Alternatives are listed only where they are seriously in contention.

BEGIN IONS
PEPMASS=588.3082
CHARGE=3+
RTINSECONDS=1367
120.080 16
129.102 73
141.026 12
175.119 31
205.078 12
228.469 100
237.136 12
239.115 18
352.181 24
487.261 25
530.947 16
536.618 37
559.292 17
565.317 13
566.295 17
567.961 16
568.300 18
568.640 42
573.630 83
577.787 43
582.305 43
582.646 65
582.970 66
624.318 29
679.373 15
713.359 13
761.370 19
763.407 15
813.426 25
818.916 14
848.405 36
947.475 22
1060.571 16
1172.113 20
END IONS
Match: HTVVEHLVSHHSPQR
How sure: 0.99
Modified residues: none; Calculated monoisotopic mass: 1761.9023 Da; Error: +0.3 ppm; Matched intensity: 31%; Cleavages seen: 11 of 14; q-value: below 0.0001; Species: Homo sapiens
Peak assignments:
- y1, 175.119
- b2, 239.115
- b6^2, 352.181
- y4, 487.261
- b5, 566.295
- prec-H2O^3, 582.305
- y5, 624.318
- y12^2, 713.359
- y6, 761.370
- y14^2, 813.426
- y7, 848.405
- y8, 947.475
- y9, 1060.571

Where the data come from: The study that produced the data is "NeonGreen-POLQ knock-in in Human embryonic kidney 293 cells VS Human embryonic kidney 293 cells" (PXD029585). Species: Homo sapiens. Experimental condition: strain: HEK-293T; material: nuclear extract; extract: mNeonGreen-Trap immunoprecipitation. enzyme=trypsin. Precursors were fragmented using HCD; instrument: Orbitrap Exploris 480.